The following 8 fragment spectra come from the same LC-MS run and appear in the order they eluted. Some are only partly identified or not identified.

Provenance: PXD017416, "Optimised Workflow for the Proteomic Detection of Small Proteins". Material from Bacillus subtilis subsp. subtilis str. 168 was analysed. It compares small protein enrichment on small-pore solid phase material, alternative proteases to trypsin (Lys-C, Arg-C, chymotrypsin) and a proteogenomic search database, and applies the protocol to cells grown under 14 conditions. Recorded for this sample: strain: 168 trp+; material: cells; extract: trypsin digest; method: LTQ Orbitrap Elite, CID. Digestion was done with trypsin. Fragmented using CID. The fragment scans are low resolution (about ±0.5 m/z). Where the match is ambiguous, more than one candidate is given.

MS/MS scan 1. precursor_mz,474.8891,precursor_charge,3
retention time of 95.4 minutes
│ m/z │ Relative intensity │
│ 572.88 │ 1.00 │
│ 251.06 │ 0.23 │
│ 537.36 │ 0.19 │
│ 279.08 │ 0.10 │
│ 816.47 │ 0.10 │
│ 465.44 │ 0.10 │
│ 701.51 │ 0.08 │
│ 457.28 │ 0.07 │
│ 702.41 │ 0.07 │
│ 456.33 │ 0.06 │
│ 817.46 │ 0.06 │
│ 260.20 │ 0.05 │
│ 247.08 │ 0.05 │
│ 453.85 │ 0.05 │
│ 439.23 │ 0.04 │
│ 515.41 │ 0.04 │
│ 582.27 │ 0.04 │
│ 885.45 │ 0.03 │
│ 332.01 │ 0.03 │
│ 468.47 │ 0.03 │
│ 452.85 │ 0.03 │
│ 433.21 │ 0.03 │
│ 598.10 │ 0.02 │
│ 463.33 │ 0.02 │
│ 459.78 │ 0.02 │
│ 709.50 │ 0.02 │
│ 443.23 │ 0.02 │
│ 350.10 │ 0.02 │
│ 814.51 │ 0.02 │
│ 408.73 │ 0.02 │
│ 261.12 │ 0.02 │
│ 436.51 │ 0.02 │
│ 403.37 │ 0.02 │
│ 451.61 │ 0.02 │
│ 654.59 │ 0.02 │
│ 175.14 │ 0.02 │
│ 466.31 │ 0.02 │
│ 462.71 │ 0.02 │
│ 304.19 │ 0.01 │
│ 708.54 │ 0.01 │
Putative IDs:
#1 DYADFLH[+57.0215]EDLK, probability 0.50
#2 DYADFLHE[+57.0215]DLK, probability 0.10
#3 DYADFLHED[+57.0215]LK, probability 0.10
#4 something else, probability 0.30
These differ only in where the modification sits.
Peaks accounted for (first sequence): 251.06 a2; 260.20 y2; 279.08 b2; 350.10 b3; 465.44 b4; 466.31 b4 isotope; 537.36 y8++; 572.88 y9++; 582.27 b9++

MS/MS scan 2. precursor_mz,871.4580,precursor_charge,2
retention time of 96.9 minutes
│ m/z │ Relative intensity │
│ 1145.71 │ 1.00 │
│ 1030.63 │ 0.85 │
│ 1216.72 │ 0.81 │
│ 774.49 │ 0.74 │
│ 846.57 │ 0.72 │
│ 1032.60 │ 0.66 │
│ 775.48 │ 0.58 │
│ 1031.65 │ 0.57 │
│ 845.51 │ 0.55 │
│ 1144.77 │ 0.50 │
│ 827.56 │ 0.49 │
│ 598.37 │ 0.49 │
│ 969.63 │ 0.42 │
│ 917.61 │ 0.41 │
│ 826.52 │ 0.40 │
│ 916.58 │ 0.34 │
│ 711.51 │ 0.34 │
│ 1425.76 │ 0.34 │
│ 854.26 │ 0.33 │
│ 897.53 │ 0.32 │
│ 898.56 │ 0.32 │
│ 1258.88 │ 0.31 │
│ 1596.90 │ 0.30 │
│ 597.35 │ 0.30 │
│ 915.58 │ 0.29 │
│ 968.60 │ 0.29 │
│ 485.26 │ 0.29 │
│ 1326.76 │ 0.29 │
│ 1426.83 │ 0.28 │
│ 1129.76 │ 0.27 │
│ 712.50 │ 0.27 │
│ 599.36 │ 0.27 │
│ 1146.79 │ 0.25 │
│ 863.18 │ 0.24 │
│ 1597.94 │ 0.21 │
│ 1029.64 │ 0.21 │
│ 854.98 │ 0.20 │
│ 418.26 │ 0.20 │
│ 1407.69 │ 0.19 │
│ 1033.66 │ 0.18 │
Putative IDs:
#1 [+57.0215]-LANEILDAANNTGAAVK, probability 0.40
#2 something else, probability 0.60
Peaks accounted for: 485.26 b4; 598.37 b5; 711.51 b6; 774.49 y8; 826.52 b7; 845.51 y9; 897.53 b8; 916.58 y10; 968.60 b9; 1144.77 y12; 1326.76 a13; 1407.69 b14-H2O; 1425.76 b14; 1426.83 b14 isotope

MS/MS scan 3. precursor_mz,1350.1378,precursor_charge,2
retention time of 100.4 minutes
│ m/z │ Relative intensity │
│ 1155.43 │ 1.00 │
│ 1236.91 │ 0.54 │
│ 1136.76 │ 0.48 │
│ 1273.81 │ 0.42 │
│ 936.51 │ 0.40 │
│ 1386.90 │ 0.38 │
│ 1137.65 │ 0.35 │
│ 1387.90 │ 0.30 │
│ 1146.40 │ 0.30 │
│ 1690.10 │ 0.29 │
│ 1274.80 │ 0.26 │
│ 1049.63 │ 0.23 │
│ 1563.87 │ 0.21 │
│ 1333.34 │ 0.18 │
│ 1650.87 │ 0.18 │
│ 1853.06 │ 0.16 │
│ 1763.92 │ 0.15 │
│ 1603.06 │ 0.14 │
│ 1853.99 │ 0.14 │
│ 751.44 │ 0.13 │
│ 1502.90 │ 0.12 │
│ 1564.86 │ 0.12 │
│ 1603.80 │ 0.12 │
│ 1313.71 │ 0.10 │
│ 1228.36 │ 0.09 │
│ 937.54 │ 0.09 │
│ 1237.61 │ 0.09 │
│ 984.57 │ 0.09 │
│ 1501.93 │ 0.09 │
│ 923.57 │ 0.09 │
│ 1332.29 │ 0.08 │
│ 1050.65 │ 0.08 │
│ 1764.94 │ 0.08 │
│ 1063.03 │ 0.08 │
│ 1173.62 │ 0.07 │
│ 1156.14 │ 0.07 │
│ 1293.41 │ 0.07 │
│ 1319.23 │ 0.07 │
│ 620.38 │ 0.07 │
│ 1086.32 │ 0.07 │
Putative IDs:
#1 [+57.0215]-GIYPSSANYSTDLHSLGQYVQEGR, probability 0.80
#2 something else, probability 0.20
Peaks accounted for: 751.44 y6; 936.51 y8; 937.54 y8 isotope; 1049.63 y9; 1050.65 y9 isotope; 1063.03 y19++; 1136.76 y10; 1137.65 y10 isotope; 1146.40 y21-H2O++; 1155.43 y21++; 1236.91 y22++; 1273.81 y11; 1274.80 y11 isotope; 1293.41 y23++; 1313.71 b12; 1386.90 y12; 1387.90 y12 isotope; 1501.93 y13; 1563.87 b14; 1564.86 b14 isotope; 1603.06 y14; 1650.87 b15; 1690.10 y15; 1763.92 b16; 1764.94 b16 isotope; 1853.06 y16; 1853.99 y16 isotope

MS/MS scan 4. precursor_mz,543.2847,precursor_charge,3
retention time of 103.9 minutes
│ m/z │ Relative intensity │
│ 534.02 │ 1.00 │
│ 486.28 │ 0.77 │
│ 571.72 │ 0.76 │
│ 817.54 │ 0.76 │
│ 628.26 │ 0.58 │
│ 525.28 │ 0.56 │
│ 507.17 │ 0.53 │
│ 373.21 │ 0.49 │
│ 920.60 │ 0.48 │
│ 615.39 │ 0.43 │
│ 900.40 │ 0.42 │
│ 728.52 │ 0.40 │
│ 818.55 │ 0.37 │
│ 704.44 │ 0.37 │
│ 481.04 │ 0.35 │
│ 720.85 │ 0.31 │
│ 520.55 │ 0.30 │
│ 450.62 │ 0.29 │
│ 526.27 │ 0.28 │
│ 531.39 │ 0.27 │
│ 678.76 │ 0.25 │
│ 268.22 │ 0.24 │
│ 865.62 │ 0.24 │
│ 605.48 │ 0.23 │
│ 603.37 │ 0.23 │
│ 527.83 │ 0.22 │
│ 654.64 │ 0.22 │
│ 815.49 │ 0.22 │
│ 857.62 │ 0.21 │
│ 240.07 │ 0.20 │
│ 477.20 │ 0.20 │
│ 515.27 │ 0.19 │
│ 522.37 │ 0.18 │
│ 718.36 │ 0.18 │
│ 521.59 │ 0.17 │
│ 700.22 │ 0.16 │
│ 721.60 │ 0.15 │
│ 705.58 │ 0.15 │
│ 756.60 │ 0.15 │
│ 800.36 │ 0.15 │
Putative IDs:
#1 [+26.0157]-IKDDC[+57.0215]IELELTPR, probability 0.75
#2 [+26.0157]-IKDDC[+57.0215]LELELTPR, probability 0.05
#3 something else, probability 0.20
The I/L forms fit the peaks equally well.
Peaks accounted for (first sequence): 268.22 b2; 373.21 y3; 450.62 b7++; 486.28 y4; 507.17 b8++; 571.72 b9++; 615.39 y5; 628.26 b10++; 678.76 b11++; 718.36 b12-H2O++; 728.52 y6; 857.62 y7; 900.40 b7

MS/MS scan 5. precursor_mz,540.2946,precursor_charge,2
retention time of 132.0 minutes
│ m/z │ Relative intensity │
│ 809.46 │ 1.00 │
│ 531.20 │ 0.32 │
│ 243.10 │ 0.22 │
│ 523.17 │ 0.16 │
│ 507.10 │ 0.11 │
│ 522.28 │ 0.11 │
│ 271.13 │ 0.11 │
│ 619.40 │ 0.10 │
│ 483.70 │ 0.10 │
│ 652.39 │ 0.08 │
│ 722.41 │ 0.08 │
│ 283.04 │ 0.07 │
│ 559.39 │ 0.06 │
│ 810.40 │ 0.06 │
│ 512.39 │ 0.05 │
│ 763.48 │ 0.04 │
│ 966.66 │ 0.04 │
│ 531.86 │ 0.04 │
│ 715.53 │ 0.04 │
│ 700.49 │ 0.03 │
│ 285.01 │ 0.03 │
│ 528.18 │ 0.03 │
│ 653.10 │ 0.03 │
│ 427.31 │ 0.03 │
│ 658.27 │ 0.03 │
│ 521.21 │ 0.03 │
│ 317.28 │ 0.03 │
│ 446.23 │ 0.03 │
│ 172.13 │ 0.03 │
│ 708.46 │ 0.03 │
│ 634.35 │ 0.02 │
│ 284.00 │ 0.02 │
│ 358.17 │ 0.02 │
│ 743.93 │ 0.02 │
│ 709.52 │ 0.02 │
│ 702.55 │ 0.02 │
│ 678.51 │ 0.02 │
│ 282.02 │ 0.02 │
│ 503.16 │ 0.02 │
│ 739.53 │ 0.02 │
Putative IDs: no peptide assigned

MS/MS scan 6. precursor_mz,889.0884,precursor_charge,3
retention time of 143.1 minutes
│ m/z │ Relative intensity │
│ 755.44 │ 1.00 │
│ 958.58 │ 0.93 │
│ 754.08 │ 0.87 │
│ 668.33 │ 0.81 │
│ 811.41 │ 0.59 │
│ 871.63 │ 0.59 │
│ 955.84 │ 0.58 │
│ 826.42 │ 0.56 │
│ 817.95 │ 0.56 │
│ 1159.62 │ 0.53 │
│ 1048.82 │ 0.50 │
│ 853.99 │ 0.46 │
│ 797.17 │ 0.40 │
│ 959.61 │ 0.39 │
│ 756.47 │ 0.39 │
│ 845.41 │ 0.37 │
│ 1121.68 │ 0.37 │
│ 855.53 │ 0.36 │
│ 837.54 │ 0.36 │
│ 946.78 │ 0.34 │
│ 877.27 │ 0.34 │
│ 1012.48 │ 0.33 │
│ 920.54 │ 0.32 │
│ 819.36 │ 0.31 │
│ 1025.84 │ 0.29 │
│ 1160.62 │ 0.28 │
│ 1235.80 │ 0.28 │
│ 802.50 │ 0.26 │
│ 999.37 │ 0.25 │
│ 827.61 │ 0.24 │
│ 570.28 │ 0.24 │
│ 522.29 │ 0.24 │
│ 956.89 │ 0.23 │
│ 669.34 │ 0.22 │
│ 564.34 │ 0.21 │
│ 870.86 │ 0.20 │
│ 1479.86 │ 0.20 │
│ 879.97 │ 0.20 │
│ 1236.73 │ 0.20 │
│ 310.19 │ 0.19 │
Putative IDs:
#1 LQAGTVWVNC[+57.0215]YN[+0.9840]VFDAASPFGGYK, probability 0.50
#2 LQAGTVWVN[+0.9840]C[+57.0215]YNVFDAASPFGGYK, probability 0.40
#3 something else, probability 0.10
These differ only in where the modification sits.
Peaks accounted for (first sequence): 310.19 y2; 570.28 b6; 668.33 y6; 669.34 y6 isotope; 754.08 b13++; 755.44 y7; 826.42 y8; 837.54 b8-H2O; 855.53 b8; 920.54 b16++; 955.84 y17++ or b17++; 999.37 b18++; 1012.48 y10; 1048.82 y18++; 1121.68 b20++; 1159.62 y11; 1160.62 y11 isotope

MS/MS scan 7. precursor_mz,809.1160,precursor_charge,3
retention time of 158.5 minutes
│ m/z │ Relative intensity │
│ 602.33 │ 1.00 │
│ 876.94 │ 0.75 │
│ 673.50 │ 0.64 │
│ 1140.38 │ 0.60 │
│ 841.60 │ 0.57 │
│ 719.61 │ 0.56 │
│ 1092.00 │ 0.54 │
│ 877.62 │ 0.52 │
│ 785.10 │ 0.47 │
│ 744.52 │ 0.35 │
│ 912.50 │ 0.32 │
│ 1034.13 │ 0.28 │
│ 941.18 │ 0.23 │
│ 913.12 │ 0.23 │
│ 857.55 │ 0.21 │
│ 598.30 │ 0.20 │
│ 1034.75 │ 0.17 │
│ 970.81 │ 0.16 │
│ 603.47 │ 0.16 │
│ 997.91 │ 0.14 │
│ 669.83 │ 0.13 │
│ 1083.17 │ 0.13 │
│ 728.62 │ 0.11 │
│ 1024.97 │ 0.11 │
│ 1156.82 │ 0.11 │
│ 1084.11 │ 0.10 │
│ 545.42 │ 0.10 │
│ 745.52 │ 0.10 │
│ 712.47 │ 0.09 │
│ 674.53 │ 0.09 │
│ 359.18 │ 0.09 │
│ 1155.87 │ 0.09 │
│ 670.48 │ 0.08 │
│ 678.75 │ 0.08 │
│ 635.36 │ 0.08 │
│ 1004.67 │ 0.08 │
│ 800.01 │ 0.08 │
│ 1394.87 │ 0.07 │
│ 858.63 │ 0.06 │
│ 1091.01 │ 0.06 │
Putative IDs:
#1 [+57.0215]-SVDPAANPYLALSVLLAAGLDGIK, probability 0.65
#2 something else, probability 0.35
Peaks accounted for: 359.18 b3; 545.42 y5; 598.30 b6; 602.33 y6; 603.47 y6 isotope; 635.36 b12++ or y13++; 673.50 y7; 674.53 y7 isotope; 678.75 b13++; 712.47 b7; 719.61 b14-H2O++; 728.62 b14++; 744.52 y8; 745.52 y8 isotope; 785.10 b15++; 841.60 b16++; 857.55 y9; 858.63 y9 isotope; 876.94 b17++; 912.50 b18++; 941.18 b19++ or y19-H2O++; 970.81 y10; 997.91 b20++; 1034.13 y21++; 1092.00 y22++; 1140.38 b23++; 1156.82 y12

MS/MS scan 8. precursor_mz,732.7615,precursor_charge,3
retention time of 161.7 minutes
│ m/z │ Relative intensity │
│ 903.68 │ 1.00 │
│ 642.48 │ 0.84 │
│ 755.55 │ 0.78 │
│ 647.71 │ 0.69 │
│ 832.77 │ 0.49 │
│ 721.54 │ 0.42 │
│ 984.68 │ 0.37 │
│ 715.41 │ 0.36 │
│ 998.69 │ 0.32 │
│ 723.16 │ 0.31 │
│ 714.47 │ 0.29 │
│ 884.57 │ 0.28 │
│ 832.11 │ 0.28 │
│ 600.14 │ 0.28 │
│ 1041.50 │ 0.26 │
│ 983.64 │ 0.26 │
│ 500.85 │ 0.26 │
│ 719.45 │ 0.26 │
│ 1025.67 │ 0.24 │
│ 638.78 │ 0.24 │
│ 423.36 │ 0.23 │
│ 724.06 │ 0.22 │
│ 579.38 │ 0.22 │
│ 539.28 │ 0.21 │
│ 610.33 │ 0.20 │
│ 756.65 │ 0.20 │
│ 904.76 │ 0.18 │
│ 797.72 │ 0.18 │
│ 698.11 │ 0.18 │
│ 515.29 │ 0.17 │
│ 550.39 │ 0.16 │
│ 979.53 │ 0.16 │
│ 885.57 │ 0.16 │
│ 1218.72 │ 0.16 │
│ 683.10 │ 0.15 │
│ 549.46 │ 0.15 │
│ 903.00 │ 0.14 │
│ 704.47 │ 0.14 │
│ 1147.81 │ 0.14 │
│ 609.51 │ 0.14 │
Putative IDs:
#1 [+26.0157]-LVIYGFLAPVVNELPIEGVK, probability 0.85
#2 something else, probability 0.15
Intensity explained: 58%
Peaks accounted for: 515.29 b4; 549.46 y10++; 550.39 b10++; 600.14 b11++; 642.48 y6; 647.71 y12++; 683.10 y13++; 719.45 b6; 721.54 b13++; 755.55 y7; 756.65 y7 isotope; 832.77 y16-H2O++ or b7; 884.57 y8; 903.68 b8; 904.76 b8 isotope; 979.53 y18++; 998.69 y9; 1025.67 b19++